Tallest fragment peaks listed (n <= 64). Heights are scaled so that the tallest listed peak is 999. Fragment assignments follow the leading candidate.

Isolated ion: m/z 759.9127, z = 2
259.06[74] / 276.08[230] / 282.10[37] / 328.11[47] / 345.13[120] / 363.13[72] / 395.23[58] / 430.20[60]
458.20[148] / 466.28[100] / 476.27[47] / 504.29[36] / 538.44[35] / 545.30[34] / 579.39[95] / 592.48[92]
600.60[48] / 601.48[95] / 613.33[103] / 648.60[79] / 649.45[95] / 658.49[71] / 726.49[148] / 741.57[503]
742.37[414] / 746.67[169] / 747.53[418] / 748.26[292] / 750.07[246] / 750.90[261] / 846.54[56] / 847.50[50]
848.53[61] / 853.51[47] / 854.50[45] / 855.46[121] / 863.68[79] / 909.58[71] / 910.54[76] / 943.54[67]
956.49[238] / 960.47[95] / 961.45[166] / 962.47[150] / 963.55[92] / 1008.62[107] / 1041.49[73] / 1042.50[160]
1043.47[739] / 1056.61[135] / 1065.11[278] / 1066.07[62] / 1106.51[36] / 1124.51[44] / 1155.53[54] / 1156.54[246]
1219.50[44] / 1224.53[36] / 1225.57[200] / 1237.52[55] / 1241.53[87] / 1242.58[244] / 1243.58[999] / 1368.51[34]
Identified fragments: y2 = 282.10, y3 = 395.23, y4 = 466.28, y5 = 579.39, y6 = 726.49, y7 = 855.46, y8 = 956.49, y9 = 1043.47, y10 = 1156.54, y11 = 1243.58, b2 = 276.08, b3 = 363.13, b4 = 476.27, b10 = 1124.51, b11 = 1237.52, b12 = 1368.51, y11-H2O = 1225.57, y11-H2O(2+) = 613.33, b2-NH3 = 259.06, b3-H2O = 345.13, b4-H2O = 458.20, b5-H2O = 545.30, b10-H2O = 1106.51, b11-H2O = 1219.50, precursor-H2O(2+) = 750.90
First choice: FQSISTEFLALMK[Label:2H(4)]
Assignment confidence: very high
Calculated monoisotopic mass: 1517.8102 Da
Precursor error: +0.5 ppm
Share of listed intensity explained: 46%
Backbone bonds with an ion: 11 of 12
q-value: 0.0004
Protein: Cytoplasmic dynein 1 heavy chain 1 (DYNC1H1, Q14204)
Order taken from the database: F1-Q2

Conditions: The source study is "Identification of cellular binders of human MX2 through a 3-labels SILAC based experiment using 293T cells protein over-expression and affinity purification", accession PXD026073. Sample source (organism): Homo sapiens. SILAC-labelled 293T cells transfected with tagged constructs; streptavidin affinity purification; pooled samples on SDS-PAGE, in-gel trypsin digestion; nanoLC C18 reversed phase, Orbitrap Velos Pro, data-dependent Top20 CID. Sample conditions: strain: 293T; material: cell lysate; extract: streptavidin affinity purification. Digestion enzyme: trypsin. Which instrument? LTQ Orbitrap Velos. Fragment masses are of low resolution, good to about 0.5 m/z.